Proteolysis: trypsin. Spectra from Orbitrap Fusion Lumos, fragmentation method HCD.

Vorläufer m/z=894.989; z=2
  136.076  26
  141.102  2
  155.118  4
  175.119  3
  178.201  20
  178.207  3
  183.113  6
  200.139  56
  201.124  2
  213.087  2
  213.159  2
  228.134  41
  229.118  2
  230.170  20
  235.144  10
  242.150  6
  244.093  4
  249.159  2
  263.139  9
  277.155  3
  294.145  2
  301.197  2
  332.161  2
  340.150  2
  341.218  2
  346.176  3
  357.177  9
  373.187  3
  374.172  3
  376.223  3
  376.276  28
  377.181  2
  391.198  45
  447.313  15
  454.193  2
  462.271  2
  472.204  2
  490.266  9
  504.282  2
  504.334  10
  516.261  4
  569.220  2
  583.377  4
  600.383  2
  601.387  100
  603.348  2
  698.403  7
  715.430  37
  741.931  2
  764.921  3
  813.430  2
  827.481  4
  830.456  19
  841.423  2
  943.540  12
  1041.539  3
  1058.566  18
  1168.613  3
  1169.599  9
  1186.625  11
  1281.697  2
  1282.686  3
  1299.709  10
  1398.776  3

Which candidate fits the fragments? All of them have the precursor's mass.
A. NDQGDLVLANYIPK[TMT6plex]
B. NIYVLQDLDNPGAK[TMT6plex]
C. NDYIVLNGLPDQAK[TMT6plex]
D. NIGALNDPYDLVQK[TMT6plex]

NIYVLQDLDNPGAK[TMT6plex] (B).

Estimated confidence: high, 99%
Identified fragments:
* 376.276 = y1 +K[TMT6plex]
* 447.313 = y2 +A
* 504.334 = y3 +G
* 601.387 = y4 +P
* 715.430 = y5 +N
* 830.456 = y6 +D
* 943.540 = y7 +L
* 1058.566 = y8 +D
* 1186.625 = y9 +Q
* 1299.709 = y10 +L
* 1398.776 = y11 +V
* 228.134 = b2 +NI
* 391.198 = b3 +Y
* 490.266 = b4 +V
* 603.348 = b5 +L
* 583.377 = y4-H2O
* 698.403 = y5-NH3
* 813.430 = y6-NH3
* 1041.539 = y8-NH3
* 1168.613 = y9-H2O
* 1169.599 = y9-NH3
* 1281.697 = y10-H2O
* 1282.686 = y10-NH3
* 373.187 = b3-H2O
* 374.172 = b3-NH3
* 200.139 = a2
* 462.271 = a4
* 201.124 = internal DL-CO
* 213.159 = internal VL
* 229.118 = internal DL
* 235.144 = internal YV-CO
* 242.150 = internal LQ
* 244.093 = internal QD
* 249.159 = internal IY-CO
* 263.139 = internal YV
* 277.155 = internal IY
* 341.218 = internal VLQ
* 357.177 = internal LQD
* 376.223 = internal IYV
* 472.204 = internal QDLD
* 504.282 = internal YVLQ
* 136.076 = Y immonium
* 230.170 = tag ion